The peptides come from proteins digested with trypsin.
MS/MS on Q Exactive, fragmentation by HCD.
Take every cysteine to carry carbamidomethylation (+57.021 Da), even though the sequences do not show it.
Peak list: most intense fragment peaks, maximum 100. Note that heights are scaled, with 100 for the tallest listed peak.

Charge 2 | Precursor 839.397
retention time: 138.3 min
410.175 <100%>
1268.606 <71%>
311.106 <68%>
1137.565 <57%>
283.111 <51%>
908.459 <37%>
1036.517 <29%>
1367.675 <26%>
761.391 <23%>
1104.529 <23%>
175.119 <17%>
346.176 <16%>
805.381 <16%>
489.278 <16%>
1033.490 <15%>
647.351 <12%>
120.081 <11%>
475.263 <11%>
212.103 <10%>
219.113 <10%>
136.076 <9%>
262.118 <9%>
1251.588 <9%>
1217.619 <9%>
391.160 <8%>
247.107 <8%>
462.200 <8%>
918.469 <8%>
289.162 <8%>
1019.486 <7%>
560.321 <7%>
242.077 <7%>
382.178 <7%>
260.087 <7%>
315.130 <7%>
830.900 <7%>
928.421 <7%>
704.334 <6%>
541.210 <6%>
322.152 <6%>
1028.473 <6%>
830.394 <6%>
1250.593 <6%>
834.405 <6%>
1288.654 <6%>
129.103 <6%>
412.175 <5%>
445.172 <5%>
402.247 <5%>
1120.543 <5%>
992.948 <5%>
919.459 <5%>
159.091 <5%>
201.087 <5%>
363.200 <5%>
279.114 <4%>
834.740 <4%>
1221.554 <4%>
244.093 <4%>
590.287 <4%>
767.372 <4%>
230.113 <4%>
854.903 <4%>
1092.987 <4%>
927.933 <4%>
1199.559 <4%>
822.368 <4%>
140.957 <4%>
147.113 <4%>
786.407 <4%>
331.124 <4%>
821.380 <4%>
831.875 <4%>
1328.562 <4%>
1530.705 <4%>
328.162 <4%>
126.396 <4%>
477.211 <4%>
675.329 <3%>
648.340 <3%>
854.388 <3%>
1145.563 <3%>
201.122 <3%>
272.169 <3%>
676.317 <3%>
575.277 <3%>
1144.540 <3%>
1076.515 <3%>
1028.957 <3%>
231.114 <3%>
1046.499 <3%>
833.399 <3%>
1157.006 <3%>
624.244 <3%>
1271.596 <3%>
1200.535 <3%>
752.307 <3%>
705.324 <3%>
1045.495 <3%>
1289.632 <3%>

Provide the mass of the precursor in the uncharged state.
It comes to 1676.779 Da, via (m/z − 1.00728) × 2.

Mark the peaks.
175.119 y1 +R
289.162 y2 +N
402.247 y3 +L
489.278 y4 +S
560.321 y5 +A
647.351 y6 +S
761.391 y7 +N
908.459 y8 +F
1036.517 y9 +Q
1137.565 y10 +T
1268.606 y11 +M
1367.675 y12 +V
311.106 b2 +M(ox)Y
410.175 b3 +V
541.210 b4 +M
1019.486 y9-NH3
1120.543 y10-NH3
1250.593 y11-H2O
1251.588 y11-NH3
675.329 y12-H2O(2+)
247.107 b2-CH4SO
346.176 b3-CH4SO
752.307 b6-H2O
283.111 a2
382.178 a3
201.122 int. SL
212.103 int. TQ-H2O
230.113 int. TQ
231.114 int. VM
262.118 int. FN
477.211 int. QFNS
120.081 immonium F
136.076 immonium Y

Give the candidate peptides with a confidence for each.
1. M(ox)YVMTQFNSASLNR: 90%

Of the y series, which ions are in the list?
y1, y2, y3, y4, y5, y6, y7, y8, y9, y10, y11 and y12.

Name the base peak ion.
m/z 410.175 is assigned as b3, that is, the first 3 residues (MYV), charge 1+.